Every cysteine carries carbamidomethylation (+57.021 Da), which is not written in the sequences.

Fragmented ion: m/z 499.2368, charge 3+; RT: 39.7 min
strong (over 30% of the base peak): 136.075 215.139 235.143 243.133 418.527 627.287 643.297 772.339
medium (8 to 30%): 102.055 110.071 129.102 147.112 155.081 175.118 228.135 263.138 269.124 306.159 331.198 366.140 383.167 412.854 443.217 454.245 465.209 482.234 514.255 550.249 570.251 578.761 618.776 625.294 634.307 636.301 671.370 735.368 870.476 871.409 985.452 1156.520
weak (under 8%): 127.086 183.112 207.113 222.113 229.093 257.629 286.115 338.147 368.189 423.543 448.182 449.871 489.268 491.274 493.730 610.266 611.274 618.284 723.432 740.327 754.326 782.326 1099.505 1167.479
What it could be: {"IEPGNNVEEAHMR": 0.99}
Modified residues: none; Elemental formula: C61H98N20O22S; Matched intensity: 72%; Neutral mass: 1494.689 Da; Residues the ladder does not order: I1-E2
Explained peaks: y1 = 175.12; y2 = 306.16; y3 = 443.22; y3 2+ = 222.11; y4 = 514.26; y4 2+ = 257.63; y5 = 643.30; y6 = 772.34; y7 = 871.41; y8 = 985.45; y9 = 1099.51; y9 2+ = 550.25; y10 = 1156.52; y10 2+ = 578.76; y11 2+ = 627.29; y11 3+ = 418.53; b2 = 243.13; b6 = 625.29; y6-H2O = 754.33; y10-NH3 2+ = 570.25; y11-H2O 2+ = 618.28; y11-NH3 2+ = 618.78; a2 = 215.14; int PG-CO = 127.09; int PG = 155.08; int NN = 229.09; int PGN = 269.12; int GNN = 286.12; int EAH = 338.15; int PGNN = 383.17; int PGNNV = 482.23; int PGNNVE = 611.27; imm E = 102.06; imm H = 110.07
Another precursor seems to contribute: YVVM(ox)SAPSK, charge 2, m/z 499.25; its peaks: y1 = 147.11; b2 = 263.14; y3 = 331.20; y5 = 489.27; y6 = 636.30; y7 = 735.37

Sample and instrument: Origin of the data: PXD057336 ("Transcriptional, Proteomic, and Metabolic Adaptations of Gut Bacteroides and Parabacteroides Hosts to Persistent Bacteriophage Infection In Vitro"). Protease used: trypsin. Recorded with HCD fragmentation (instrument: Orbitrap Exploris 480).